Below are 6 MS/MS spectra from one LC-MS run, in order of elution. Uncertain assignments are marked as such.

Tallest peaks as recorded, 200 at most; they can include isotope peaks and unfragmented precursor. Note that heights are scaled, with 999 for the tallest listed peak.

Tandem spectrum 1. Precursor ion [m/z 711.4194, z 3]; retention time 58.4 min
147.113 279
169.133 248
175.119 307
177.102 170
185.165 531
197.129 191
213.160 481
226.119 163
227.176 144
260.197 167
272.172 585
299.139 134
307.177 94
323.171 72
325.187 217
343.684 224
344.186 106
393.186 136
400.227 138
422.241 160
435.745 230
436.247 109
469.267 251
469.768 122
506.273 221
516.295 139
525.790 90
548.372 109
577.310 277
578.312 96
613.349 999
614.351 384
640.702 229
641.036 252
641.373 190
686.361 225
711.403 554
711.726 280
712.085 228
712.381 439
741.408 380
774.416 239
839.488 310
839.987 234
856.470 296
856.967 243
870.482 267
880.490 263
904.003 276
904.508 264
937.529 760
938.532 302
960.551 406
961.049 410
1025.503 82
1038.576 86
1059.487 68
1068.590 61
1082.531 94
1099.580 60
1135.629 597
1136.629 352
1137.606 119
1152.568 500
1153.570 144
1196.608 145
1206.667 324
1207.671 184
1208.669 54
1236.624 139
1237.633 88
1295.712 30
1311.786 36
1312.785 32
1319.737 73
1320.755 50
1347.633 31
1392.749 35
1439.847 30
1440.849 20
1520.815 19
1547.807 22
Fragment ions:
mz,ion
147.113,y1+
260.197,y2+
548.372,y10++
1311.786,y12+
1439.847,y13+
839.488,y15++
904.003,y16++
960.551,y17++
640.702,y17+++
213.160,b2+
1547.807,b14+
774.416,b14++
880.490,b16++
185.165,a2+
641.036,y17+++ 13C
641.373,y17+++ 13C2
839.987,y15++ 13C
904.508,y16++ 13C
961.049,y17++ 13C
1312.785,y12+ 13C
1440.849,y13+ 13C
Peptide candidates:
- VLLETHQSELRPGSVLLLK, 0.99
Molecular formula: C96H166N26O28 | Monoisotopic mass: 2131.2365 Da
Apparently also in the isolation window: AGPPVPASHIAPTPVQPPMIR/3 at m/z 711.73, with y1+ 175.119, b3+ 226.119, b4+ 323.171, b5+ 422.241, y4+ 516.295, y5+ 613.349, y6+ 741.408, y8+ 937.529, y9+ 1038.576, y10+ 1135.629, y11+ 1206.667, b16+ 1520.815

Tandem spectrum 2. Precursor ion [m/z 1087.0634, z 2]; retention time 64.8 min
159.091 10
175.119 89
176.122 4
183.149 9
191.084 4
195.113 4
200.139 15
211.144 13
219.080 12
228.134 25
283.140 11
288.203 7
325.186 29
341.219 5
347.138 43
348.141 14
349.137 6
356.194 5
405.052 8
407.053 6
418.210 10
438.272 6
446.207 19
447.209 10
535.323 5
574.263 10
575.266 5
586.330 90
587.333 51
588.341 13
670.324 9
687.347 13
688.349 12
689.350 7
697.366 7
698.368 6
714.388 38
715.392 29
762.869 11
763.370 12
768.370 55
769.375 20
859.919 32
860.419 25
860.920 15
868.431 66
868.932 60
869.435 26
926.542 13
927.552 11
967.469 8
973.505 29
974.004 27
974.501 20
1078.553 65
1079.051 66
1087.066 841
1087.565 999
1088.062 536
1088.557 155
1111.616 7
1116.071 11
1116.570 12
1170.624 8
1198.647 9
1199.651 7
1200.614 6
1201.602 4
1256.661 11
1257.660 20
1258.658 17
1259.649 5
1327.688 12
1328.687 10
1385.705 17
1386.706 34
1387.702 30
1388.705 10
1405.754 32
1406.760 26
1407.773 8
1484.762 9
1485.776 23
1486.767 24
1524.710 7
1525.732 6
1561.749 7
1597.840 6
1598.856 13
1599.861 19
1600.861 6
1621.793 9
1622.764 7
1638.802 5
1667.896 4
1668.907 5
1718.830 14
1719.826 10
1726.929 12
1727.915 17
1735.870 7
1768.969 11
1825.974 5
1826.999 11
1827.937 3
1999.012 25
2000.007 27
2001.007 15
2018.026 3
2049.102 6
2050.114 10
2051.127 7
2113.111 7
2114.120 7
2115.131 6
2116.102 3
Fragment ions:
mz,ion
175.119,y1+
768.370,y6+
1638.802,y15+
1735.870,y16+
868.431,y16++
973.505,y18++
228.134,b2+
325.186,b3+
438.272,b4+
535.323,b5+
1405.754,b14+
1999.012,b19+
762.869,y14-NH3++
1621.793,y15-NH3+
1718.830,y16-NH3+
859.919,y16-NH3++
200.139,a2+
1078.553,precursor-NH3++
1087.066,precursor++
183.149,internal-LP-CO
195.113,internal-PP
211.144,internal-LP
176.122,y1+ 13C
763.370,y14-NH3++ 13C
769.375,y6+ 13C
860.419,y16-NH3++ 13C
860.920,y16-NH3++ 13C2
868.932,y16++ 13C
869.435,y16++ 13C2
974.004,y18++ 13C
974.501,y18++ 13C2
1079.051,precursor-NH3++ 13C
1087.565,precursor++ 13C
1088.062,precursor++ 13C2
1088.557,precursor++ 13C3
1406.760,b14+ 13C
1407.773,b14+ 13C2
1719.826,y16-NH3+ 13C
2000.007,b19+ 13C
2001.007,b19+ 13C2
Peptide candidates:
- NLPLPPPPPPRGGDLMAYDR, 0.90
Molecular formula: C98H153N27O27S | Monoisotopic mass: 2172.1150 Da

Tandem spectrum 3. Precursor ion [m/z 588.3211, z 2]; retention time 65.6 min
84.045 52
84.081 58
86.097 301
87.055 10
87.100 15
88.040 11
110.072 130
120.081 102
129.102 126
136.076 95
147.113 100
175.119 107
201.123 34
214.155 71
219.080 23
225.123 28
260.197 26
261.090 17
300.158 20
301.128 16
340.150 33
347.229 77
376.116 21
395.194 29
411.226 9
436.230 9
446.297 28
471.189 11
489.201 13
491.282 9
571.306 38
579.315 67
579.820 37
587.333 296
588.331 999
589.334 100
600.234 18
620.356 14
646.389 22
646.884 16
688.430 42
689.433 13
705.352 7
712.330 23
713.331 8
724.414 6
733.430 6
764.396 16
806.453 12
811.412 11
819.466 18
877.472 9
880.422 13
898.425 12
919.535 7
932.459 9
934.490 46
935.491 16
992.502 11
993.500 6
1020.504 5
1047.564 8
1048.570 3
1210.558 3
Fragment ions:
mz,ion
147.113,y1+
260.197,y2+
347.229,y3+
446.297,y4+
688.430,y6+
819.466,y7+
934.490,y8+
129.102,y1-H2O+
225.123,b2-NH3+
340.150,b3-NH3+
471.189,b4-NH3+
600.234,b5-NH3+
712.330,b6-H2O+
214.155,a2+
579.315,precursor-H2O++
201.123,internal-SI
261.090,internal-ME
376.116,internal-DME
489.201,internal-LDME
84.045,imm E-H2O
84.081,imm K-NH3
86.097,imm L/I
88.040,imm D
87.100,imm L/I 13C
579.820,precursor-H2O++ 13C
689.433,y6+ 13C
713.331,b6-H2O+ 13C
935.491,y8+ 13C
Peptide candidates:
- QLDMELVSIK, 0.99
Molecular formula: C51H90N12O17S | Monoisotopic mass: 1174.6268 Da

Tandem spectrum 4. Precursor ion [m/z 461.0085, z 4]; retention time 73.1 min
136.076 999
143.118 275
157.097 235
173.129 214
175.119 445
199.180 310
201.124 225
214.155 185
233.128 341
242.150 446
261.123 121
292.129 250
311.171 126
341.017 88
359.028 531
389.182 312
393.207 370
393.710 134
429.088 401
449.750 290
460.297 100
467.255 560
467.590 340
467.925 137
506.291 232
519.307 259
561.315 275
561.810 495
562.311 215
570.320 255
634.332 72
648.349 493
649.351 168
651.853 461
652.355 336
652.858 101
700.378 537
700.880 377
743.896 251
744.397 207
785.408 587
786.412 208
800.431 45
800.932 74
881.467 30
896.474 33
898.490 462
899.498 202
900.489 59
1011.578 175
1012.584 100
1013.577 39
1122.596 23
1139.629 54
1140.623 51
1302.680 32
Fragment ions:
mz,ion
175.119,y1+
519.307,y4+
648.349,y5+
785.408,y6+
393.207,y6++
898.490,y7+
449.750,y7++
1011.578,y8+
506.291,y8++
1139.629,y9+
570.320,y9++
651.853,y10++
700.378,y11++
467.255,y11+++
743.896,y12++
800.431,y13++
242.150,b3+
881.467,y7-NH3+
561.315,y9-H2O++
561.810,y9-NH3++
214.155,a3+
173.129,internal-LS-CO
201.124,internal-LS
233.128,internal-PY-CO
261.123,internal-PY
292.129,internal-YQ
389.182,internal-PYQ
136.076,imm Y
393.710,y6++ 13C
467.590,y11+++ 13C
467.925,y11+++ 13C2
562.311,y9-NH3++ 13C
649.351,y5+ 13C
652.355,y10++ 13C
652.858,y10++ 13C2
700.880,y11++ 13C
744.397,y12++ 13C
786.412,y6+ 13C
800.932,y13++ 13C
899.498,y7+ 13C
1012.584,y8+ 13C
1140.623,y9+ 13C
Peptide candidates:
- AGLLSPYQILHECLKR, 0.99
Molecular formula: C83H137N23O22S | Monoisotopic mass: 1840.0029 Da

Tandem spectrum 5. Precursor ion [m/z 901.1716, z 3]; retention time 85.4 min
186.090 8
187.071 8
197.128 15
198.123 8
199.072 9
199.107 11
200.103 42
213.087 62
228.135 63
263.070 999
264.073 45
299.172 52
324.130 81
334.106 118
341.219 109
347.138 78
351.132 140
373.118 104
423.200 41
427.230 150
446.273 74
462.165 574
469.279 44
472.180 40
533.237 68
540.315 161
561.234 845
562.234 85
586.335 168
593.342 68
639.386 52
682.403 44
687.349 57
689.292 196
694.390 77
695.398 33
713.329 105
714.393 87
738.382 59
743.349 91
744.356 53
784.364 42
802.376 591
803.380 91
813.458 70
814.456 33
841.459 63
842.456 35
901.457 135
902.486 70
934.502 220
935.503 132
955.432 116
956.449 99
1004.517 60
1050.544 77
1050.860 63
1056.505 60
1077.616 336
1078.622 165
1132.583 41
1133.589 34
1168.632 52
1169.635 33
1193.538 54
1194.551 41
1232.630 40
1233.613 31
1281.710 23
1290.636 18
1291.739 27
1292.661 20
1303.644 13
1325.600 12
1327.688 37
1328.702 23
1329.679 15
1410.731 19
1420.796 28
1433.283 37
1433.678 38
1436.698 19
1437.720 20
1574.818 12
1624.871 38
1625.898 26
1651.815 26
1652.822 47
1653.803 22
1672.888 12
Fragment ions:
mz,ion
682.403,y6+
1077.616,y10+
1291.739,y12+
1420.796,y13+
1168.632,b10+
1281.710,b11+
1410.731,b12+
1624.871,b14+
1078.622,y10+ 13C
1169.635,b10+ 13C
Peptide candidates:
- LRELDLSNNLLETLPANLGLSHLR, 0.60
- anything else, 0.40

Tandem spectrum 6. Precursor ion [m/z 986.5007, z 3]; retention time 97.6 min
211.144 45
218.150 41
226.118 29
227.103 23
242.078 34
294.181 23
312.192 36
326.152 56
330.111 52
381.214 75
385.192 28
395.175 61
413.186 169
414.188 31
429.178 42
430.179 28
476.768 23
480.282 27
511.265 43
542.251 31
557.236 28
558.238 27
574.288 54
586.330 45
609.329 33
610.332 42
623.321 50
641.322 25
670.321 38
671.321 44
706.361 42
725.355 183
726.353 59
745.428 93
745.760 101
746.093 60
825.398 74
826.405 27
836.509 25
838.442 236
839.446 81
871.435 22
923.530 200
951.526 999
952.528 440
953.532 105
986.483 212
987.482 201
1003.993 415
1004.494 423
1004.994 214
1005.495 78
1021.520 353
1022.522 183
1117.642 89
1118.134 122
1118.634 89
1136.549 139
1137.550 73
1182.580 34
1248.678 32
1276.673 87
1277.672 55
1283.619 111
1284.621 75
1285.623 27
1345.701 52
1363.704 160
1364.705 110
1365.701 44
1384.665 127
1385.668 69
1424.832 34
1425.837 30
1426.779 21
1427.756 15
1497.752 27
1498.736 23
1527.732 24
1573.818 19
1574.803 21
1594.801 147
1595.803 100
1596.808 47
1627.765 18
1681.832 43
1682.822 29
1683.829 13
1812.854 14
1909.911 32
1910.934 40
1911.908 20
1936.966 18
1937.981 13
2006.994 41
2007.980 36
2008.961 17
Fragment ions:
mz,ion
218.150,y2+
381.214,y3+
480.282,y4+
609.329,y5+
825.398,y7+
1021.520,y9+
1136.549,y10+
1283.619,y11+
1384.665,y12+
1497.752,y13+
1594.801,y14+
1681.832,y15+
1909.911,y17+
2006.994,y18+
1003.993,y18++
511.265,b5+
610.332,b6+
725.355,b7+
838.442,b8+
951.526,b9+
1276.673,b12+
1363.704,b13+
1345.701,b13-H2O+
923.530,a9+
1248.678,a12+
211.144,internal-LP
294.181,internal-PLT-H2O
312.192,internal-PLT
326.152,internal-PPM
413.186,internal-PPMS
574.288,internal-PLTFD
623.321,internal-PPMSPL
414.188,internal-PPMS 13C
726.353,b7+ 13C
826.405,y7+ 13C
839.446,b8+ 13C
952.528,b9+ 13C
953.532,b9+ 13C2
1004.494,y18++ 13C
1004.994,y18++ 13C2
1005.495,y18++ 13C3
1022.522,y9+ 13C
1137.550,y10+ 13C
1277.672,b12+ 13C
1284.621,y11+ 13C
1285.623,y11+ 13C2
1364.705,b13+ 13C
1365.701,b13+ 13C2
1385.668,y12+ 13C
1595.803,y14+ 13C
1596.808,y14+ 13C2
1682.822,y15+ 13C
1683.829,y15+ 13C2
Peptide candidates:
- DRPAAVDLLPPMSPLTFDPVSEEVYAK, 0.99
Molecular formula: C134H209N31O42S | Monoisotopic mass: 2956.4892 Da

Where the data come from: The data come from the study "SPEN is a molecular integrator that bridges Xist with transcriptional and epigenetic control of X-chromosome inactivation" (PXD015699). Derived from Mus musculus. The study asks how the Xist-binding protein SPEN mediates gene silencing during X-chromosome loss of activity in mouse embryos and embryonic stem cells. Proteomics after GFP-trap pull-down from nuclear extracts was used to identify protein partners of SPEN's SPOC domain. Sample conditions: material: nuclear extract; extract: GFP-trap immunoprecipitate. Proteins were cut into peptides with trypsin. The measurements used Q Exactive HF-X as the mass spectrometer and HCD for fragmentation.